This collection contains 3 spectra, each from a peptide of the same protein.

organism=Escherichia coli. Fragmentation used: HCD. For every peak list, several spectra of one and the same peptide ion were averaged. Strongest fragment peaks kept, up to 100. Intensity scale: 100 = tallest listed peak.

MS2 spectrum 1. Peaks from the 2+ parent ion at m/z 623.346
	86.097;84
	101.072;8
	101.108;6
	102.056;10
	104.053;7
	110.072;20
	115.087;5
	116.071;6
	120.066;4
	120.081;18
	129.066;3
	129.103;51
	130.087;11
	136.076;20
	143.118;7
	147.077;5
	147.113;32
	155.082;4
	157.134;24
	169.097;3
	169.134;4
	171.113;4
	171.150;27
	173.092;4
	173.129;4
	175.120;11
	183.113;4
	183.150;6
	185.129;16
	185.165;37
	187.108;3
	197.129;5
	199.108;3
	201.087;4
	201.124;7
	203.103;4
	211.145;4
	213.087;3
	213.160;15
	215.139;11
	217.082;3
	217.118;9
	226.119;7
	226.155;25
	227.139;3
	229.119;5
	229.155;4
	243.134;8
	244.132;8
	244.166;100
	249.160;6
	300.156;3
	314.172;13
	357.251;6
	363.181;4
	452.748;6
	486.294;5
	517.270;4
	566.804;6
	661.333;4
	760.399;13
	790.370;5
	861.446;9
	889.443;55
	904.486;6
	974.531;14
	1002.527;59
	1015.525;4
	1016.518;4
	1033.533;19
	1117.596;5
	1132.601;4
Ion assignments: y1 at 147.113, y2 at 244.166, y3 at 357.251, y4 at 486.294, y7 at 904.486, y7^2 at 452.748, y8 at 1033.533, y8^2 at 517.270, y9 at 1132.601, y9^2 at 566.804, b2 at 213.160, b6 at 760.399, b7 at 889.443, b8 at 1002.527, y1-H2O at 129.103, y1-NH3 at 130.087, y2-H2O at 226.155, y2-NH3 at 227.139, y8-H2O at 1015.525, a2 at 185.165, a7 at 861.446, a8 at 974.531, int(LP-CO) at 183.150, int(VE-CO) at 201.124, int(LP) at 211.145, int(EL-CO) at 215.139, int(VE) at 229.119, int(EL) at 243.134, Imm-L/I at 86.097, Imm-K at 101.108, Imm-E at 102.056, Imm-F at 120.081, y8-H2O+i at 1016.518
ID: LVEFRDELPK
Confidence: confident

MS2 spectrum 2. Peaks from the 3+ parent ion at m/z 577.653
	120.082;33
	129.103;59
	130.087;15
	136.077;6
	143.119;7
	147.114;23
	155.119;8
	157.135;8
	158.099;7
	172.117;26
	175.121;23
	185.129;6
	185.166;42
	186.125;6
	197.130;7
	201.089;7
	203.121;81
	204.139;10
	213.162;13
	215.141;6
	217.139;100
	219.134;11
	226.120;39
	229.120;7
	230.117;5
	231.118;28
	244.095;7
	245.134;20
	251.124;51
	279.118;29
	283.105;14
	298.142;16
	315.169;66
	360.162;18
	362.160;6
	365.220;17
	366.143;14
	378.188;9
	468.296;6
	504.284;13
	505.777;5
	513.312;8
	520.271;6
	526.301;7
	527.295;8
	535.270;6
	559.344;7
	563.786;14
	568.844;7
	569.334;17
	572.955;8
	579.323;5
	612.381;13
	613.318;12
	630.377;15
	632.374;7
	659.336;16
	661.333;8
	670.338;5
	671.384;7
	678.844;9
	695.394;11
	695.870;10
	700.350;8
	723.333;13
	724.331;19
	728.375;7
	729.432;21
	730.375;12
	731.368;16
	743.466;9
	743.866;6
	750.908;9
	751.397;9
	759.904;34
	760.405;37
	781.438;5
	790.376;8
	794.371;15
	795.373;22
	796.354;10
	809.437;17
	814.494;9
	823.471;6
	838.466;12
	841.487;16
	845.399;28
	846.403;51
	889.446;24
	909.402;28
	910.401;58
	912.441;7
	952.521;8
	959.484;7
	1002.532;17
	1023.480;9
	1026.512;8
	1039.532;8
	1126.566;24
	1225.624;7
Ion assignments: y1 at 147.114, y2 at 204.139, y5 at 504.284, y6 at 632.374, y7 at 729.432, y7^2 at 365.220, y12^2 at 695.394, y13^2 at 759.904, y14^2 at 809.437, b2 at 213.162, b6 at 760.405, b7 at 889.446, b8 at 1002.532, y1-H2O at 129.103, y1-NH3 at 130.087, y2-H2O at 186.125, y13-H2O^2 at 750.908, y13-NH3^2 at 751.397, a2 at 185.166, int(PKSNV) at 526.301, Imm-F at 120.082
ID: LVEFRDELPKSNVGK
Confidence: confident

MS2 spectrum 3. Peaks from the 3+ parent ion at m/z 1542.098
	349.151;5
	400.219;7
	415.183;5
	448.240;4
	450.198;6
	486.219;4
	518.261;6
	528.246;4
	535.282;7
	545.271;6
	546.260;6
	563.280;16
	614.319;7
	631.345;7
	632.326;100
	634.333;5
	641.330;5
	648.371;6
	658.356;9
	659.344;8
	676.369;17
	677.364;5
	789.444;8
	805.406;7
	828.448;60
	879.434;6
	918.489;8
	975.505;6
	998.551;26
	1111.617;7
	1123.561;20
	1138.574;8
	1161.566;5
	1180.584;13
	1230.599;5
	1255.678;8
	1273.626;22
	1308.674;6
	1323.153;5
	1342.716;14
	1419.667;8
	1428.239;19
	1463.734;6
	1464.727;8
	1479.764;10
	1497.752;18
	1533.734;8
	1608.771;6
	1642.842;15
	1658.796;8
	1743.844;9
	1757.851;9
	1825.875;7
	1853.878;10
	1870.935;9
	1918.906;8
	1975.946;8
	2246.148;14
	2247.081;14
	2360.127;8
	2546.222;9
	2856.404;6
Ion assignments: y4 at 448.240, y5 at 535.282, y6 at 632.326, y8 at 828.448, y10 at 998.551, y11 at 1111.617, y13 at 1255.678, y14 at 1342.716, y15 at 1479.764, y16 at 1642.842, y17 at 1757.851, y17^2 at 879.434, y18 at 1870.935, y21 at 2246.148, y21^2 at 1123.561, y22 at 2360.127, y22^2 at 1180.584, y24 at 2546.222, y24^2 at 1273.626, y25^2 at 1323.153, y27^2 at 1428.239, y28^2 at 1463.734, y31^2 at 1658.796, y33^2 at 1743.844, y35^2 at 1853.878, b4 at 400.219, b5 at 563.280, b6 at 676.369, b7 at 789.444, b8 at 918.489, b9 at 975.505, b10 at 1138.574, b12 at 1308.674, y6-H2O at 614.319, y27-NH3^2 at 1419.667, b5-H2O at 545.271, b5-NH3 at 546.260, b6-H2O at 658.356, b6-NH3 at 659.344, b21-H2O at 2247.081, a6 at 648.371, int(GQY) at 349.151, int(PSTE) at 415.183, int(TGQY) at 450.198, int(PSTEA) at 486.219, b6+i at 677.364
ID: LTGQYLLEGYGLTEC[+57.0215]APLVSVNPYDIDYHSGSIGLPVPSTEAK
Confidence: confident

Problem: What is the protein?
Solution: Long-chain-fatty-acid--CoA ligase (fadD, P69451).

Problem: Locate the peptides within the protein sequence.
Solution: LTGQYLLEGYGLTECAPLVSVNPYDIDYHSGSIGLPVPSTEAK (348-390), LVEFRDELPK (529-538), LVEFRDELPKSNVGK (529-543).

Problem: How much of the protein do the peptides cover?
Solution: 58 of 561 residues covered (10%).